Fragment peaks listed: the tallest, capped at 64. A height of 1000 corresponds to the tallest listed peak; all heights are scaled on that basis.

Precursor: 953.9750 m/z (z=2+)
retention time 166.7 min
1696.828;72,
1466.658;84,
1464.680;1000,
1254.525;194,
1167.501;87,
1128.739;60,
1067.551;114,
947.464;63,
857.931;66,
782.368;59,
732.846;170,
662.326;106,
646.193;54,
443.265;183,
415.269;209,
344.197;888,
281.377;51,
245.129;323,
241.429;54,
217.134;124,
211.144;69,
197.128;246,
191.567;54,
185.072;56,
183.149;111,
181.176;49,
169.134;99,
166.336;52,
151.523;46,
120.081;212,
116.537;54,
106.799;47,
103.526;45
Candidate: VPFVPISGFEGDNMIER (90%)
Modified residues: none
Calculated mass: 1905.9295 Da
Explained intensity: 80%
Bonds covered: 6 of 16
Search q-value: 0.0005
Protein match: Elongation factor 1-alpha (LOC112288692, A9SA16)
Matched peaks:
1696.828;72 = ?,
1466.658;84 = ?,
1464.680;1000 = y13,
1254.525;194 = y11,
1167.501;87 = y10,
1128.739;60 = ?,
1067.551;114 = ?,
947.464;63 = ?,
857.931;66 = ?,
782.368;59 = y14^2+,
732.846;170 = y13^2+,
662.326;106 = y5,
646.193;54 = ?,
443.265;183 = b4,
415.269;209 = a4,
344.197;888 = b3,
281.377;51 = ?,
245.129;323 = internal PF,
241.429;54 = ?,
217.134;124 = internal PF-CO,
211.144;69 = internal PI,
197.128;246 = b2,
191.567;54 = ?,
185.072;56 = ?,
183.149;111 = internal PI-CO,
181.176;49 = ?,
169.134;99 = a2,
166.336;52 = ?,
151.523;46 = ?,
120.081;212 = immonium F,
116.537;54 = ?,
106.799;47 = ?,
103.526;45 = ?

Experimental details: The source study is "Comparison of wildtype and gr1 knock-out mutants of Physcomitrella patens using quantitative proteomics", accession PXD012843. Sample organism: Physcomitrium patens. Sample conditions: material: protonema; treatment: low light; mixed genotypes: wild type background (plastid roGFP2 sensor line) and gr1 knockout. Protein cleavage by trypsin. MS/MS on Q Exactive, fragmentation by HCD.